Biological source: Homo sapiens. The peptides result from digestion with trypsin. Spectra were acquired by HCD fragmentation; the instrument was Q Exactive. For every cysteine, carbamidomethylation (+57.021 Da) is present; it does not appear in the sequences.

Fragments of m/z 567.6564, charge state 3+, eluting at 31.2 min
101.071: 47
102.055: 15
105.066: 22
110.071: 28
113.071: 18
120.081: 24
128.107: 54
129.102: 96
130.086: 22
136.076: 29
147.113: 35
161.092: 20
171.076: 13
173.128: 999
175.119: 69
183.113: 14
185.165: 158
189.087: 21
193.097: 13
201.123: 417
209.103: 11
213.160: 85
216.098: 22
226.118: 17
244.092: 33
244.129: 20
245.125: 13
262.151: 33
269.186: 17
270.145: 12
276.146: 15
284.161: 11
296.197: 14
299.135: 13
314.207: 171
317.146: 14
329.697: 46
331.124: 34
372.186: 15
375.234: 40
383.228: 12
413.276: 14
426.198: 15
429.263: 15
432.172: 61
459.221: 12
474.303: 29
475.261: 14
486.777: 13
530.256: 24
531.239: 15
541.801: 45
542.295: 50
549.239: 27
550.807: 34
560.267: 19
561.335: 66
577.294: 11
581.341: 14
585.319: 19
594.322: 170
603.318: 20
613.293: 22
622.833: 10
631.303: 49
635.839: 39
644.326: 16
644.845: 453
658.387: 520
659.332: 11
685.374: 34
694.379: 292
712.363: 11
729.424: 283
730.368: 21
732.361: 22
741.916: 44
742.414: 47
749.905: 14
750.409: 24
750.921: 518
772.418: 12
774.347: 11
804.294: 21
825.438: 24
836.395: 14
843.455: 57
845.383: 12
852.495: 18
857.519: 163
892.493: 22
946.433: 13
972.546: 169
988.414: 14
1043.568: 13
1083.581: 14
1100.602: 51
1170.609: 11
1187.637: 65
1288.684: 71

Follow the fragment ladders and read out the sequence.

The precursor is at m/z 567.6564, its charge is 3+, and its neutral mass is 1699.947 Da.

From a start of water plus a proton (19.018), the y ions read from the C-terminal end:
y1 175.119: +156.101 = R
y2 262.151: +87.032 = S
y3 375.234: +113.083 = L/I
y4 474.303: +99.069 = V
y5 561.335: +87.032 = S
y6 658.387: +97.052 = P
y8 857.519: +199.132 = a gap that could be A + K
y10 1100.602: +243.083 = a gap that could be D + Q, or E + N, or G + W
y11 1187.637: +87.035 = S
y12 1288.684: +101.047 = T
Gap from the last y ion to MH+: 412.27 = unidentified residues

b-ion series, N-terminus onward, starting at 1.007 (a proton):
b2 201.123: +200.116 = a gap that could be L/I + S, or T + V
b3 314.207: +113.084 = L/I
b4 413.276: +99.069 = V
b? 1043.568: +630.292 = unidentified residues

That gives [gap 200.116]LVTS[gap 243.083][gap 199.132]PSVLSR; these steps do not settle the rest. L is written for L/I.

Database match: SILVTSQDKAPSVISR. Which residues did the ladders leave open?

Gap 200.116 -> SI (200.116)
Gap 243.083 -> QD (243.086)
Gap 199.132 -> KA (199.132)
Total: 1699.947 Da calculated, 1699.947 Da from the precursor.

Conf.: 99%
Labelled peaks: Imm-Q at 101.071; internal TS-CO at 161.092; internal TS-H2O at 171.076; a2 at 173.128; y1 at 175.119; b2-H2O at 183.113; internal LV-CO at 185.165; internal TS at 189.087; b2 at 201.123; internal LV at 213.160; internal SQ at 216.098; internal QD at 244.092; internal DK at 244.129; y2-NH3 at 245.125; y2 at 262.151; internal PSV at 284.161; b3-H2O at 296.197; internal TSQ-H2O at 299.135; b3 at 314.207; internal TSQ at 317.146; y6 2+ at 329.697; internal SQD at 331.124; internal QDK at 372.186; y3 at 375.234; b4 at 413.276; y8 2+ at 429.263; internal TSQD at 432.172; internal SQDK at 459.221; y4 at 474.303; y10-H2O 2+ at 541.801; y10-NH3 2+ at 542.295; y10 2+ at 550.807; y5 at 561.335; y11-H2O 2+ at 585.319; y11 2+ at 594.322; y12-H2O 2+ at 635.839; y12 2+ at 644.845; y6 at 658.387; y13-H2O 2+ at 685.374; y13 2+ at 694.379; y14-H2O 2+ at 741.916; y14-NH3 2+ at 742.414; y14 2+ at 750.921; y8 at 857.519; b10 at 1043.568; y10-NH3 at 1083.581; y10 at 1100.602; y11-NH3 at 1170.609; y11 at 1187.637; y12 at 1288.684